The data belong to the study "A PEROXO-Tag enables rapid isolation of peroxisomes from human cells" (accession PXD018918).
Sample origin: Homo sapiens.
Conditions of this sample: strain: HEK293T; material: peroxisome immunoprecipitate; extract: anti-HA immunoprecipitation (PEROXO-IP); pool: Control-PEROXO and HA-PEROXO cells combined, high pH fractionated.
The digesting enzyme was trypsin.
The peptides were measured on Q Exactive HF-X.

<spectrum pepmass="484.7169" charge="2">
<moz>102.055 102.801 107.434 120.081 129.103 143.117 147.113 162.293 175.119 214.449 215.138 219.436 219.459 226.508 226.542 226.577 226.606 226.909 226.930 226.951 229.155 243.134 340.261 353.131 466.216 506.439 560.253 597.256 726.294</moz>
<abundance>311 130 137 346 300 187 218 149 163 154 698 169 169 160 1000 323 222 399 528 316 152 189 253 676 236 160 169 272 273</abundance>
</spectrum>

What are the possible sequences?
LEEMLGC[Methylthio]K (prob. 99%)

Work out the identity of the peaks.
102.055 -> immonium E, 129.103 -> y1-H2O, 147.113 -> y1, 215.138 -> a2, 243.134 -> b2, 353.131 -> y3, 466.216 -> y4, 597.256 -> y5, 726.294 -> y6

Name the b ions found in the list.
b2.

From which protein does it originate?
Dihydroxyacetone phosphate acyltransferase (GNPAT, O15228), residues 662 to 669.

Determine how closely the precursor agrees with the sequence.
The deviation from the calculated m/z of 484.7161 is +1.6 ppm.